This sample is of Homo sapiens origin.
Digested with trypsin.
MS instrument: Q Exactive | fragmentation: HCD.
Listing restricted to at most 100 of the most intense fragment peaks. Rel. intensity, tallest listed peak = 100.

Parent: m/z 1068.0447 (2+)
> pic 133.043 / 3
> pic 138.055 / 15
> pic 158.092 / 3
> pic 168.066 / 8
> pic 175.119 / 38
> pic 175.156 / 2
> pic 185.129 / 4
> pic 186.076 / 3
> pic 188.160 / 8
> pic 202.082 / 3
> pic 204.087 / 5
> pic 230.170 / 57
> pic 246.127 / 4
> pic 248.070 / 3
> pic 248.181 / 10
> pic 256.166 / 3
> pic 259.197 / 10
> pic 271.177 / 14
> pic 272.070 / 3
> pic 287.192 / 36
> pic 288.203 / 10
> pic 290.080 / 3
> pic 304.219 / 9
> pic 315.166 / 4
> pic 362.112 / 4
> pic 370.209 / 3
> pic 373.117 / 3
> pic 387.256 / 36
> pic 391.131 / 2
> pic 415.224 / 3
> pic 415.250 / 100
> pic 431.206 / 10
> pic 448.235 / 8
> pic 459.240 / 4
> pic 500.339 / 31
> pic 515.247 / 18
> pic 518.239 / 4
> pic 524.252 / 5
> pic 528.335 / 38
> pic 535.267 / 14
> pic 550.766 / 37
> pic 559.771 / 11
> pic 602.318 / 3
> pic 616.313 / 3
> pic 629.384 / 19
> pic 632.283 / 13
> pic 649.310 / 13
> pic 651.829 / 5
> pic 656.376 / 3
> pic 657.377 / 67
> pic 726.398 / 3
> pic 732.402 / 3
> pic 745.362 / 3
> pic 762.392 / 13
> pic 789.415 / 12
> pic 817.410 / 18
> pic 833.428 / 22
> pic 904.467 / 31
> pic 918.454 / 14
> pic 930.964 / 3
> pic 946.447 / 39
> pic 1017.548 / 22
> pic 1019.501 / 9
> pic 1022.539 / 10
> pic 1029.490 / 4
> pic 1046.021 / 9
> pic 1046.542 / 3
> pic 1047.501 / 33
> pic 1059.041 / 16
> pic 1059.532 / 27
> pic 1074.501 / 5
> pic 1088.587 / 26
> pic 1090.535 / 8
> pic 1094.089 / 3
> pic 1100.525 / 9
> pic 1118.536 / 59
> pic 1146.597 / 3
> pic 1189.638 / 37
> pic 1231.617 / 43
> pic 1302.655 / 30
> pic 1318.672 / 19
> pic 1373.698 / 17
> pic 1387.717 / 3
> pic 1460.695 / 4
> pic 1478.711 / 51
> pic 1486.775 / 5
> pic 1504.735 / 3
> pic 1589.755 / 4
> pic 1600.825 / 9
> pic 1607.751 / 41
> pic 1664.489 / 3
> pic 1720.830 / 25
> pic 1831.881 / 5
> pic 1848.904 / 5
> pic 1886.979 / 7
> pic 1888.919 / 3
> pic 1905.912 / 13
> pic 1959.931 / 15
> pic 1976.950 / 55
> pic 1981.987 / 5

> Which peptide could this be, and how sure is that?
* [+229.1629]-GQLEC[+57.0215]ETAIAALNSC[+57.0215]LR [99%]

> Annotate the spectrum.
y1: 175.119
y2: 288.203
y3: 448.235
y4: 535.267
y5: 649.310
y6: 762.392
y7: 833.428
y8: 904.467
y9: 1017.548
y10: 1088.587
y11: 1189.638
y12: 1318.672
y13: 1478.711
y14: 1607.751
y15: 1720.830
y16: 1848.904
b1: 287.192
b2: 415.250
b3: 528.335
b4: 657.377
b5: 817.410
b6: 946.447
b7: 1047.501
b8: 1118.536
b9: 1231.617
b10: 1302.655
b11: 1373.698
b12: 1486.775
b13: 1600.825
y1-NH3: 158.092
y2-NH3: 271.177
y3-NH3: 431.206
y4-NH3: 518.239
y5-NH3: 632.283
y6-NH3: 745.362
y13-H2O: 1460.695
y14-H2O: 1589.755
y16-NH3: 1831.881
b7-H2O: 1029.490
b8-H2O: 1100.525
a1: 259.197
a2: 387.256
a3: 500.339
a4: 629.384
a5: 789.415
a6: 918.454
a7: 1019.501
a8: 1090.535
precursor-H2O^2: 1059.041
precursor-NH3^2: 1059.532
internal-AI: 185.129
internal-NS: 202.082
internal-SC[+57.0215]: 248.070
internal-AIA: 256.166
internal-EC[+57.0215]-H2O: 272.070
internal-EC[+57.0215]: 290.080
internal-LNS: 315.166
internal-NSC[+57.0215]: 362.112
internal-AALN: 370.209
internal-C[+57.0215]ET-H2O: 373.117
internal-C[+57.0215]ET: 391.131
imm. C(cam): 133.043
intact tag: 230.170

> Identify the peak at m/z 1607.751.
What appears at m/z 1607.751 is y14, namely the last 14 residues (ECETAIAALNSCLR), charge 1+.